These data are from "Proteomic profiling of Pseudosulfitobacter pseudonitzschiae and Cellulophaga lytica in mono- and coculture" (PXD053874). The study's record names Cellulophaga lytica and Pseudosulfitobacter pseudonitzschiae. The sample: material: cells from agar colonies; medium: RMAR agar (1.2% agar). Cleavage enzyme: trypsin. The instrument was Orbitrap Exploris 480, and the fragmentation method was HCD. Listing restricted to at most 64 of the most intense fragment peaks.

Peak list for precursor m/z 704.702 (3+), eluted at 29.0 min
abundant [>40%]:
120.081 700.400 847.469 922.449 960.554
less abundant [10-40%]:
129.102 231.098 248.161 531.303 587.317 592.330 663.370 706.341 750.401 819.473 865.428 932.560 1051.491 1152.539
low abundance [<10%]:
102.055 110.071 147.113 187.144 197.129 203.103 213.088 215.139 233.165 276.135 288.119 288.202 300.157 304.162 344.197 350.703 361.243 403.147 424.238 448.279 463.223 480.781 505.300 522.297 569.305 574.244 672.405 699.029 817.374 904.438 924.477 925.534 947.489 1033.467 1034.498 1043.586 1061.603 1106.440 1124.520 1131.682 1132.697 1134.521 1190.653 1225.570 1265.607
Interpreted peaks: y1 147.113, y2 248.161, y3 361.243, y4 448.279, y5 505.300, y6 592.330, y7 663.370, y8 750.401, y9 865.428, y10 922.449, y11 1051.491, y12 1152.539, b5 587.317, b6 700.400, b6^2 350.703, b7 847.469, b7^2 424.238, b8 960.554, b8^2 480.781, b9 1061.603, b9^2 531.303, b10 1190.653, y1-H2O 129.102, y10-H2O 904.438, y12-H2O 1134.521, b5-H2O 569.305, b9-H2O 1043.586, b9-H2O^2 522.297, a6 672.405, a7 819.473, a8 932.560, prec-NH3^3 699.029, internal-TL-CO 187.144, internal-TL-H2O 197.129, internal-TE-CO 203.103, internal-TE-H2O 213.088, internal-TL 215.139, internal-TE 231.098, internal-TEG 288.119, internal-TEGD 403.147, E immonium 102.055, F immonium 120.081
Proposed peptide: RLESTLFITEGDSASGSITK (99%)
PTMs: none
Chemical formula: C90H150N24O34
Theoretical neutral mass: 2111.0746 Da
Bonds covered: 15 of 19
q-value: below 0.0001
Protein: DNA topoisomerase (ATP-hydrolyzing) (Celly_2985, F0RCS0)
Location: 405-424
Organism: Cellulophaga lytica
Neutral mass: 2111.084 Da
Order taken from the database: R1-T5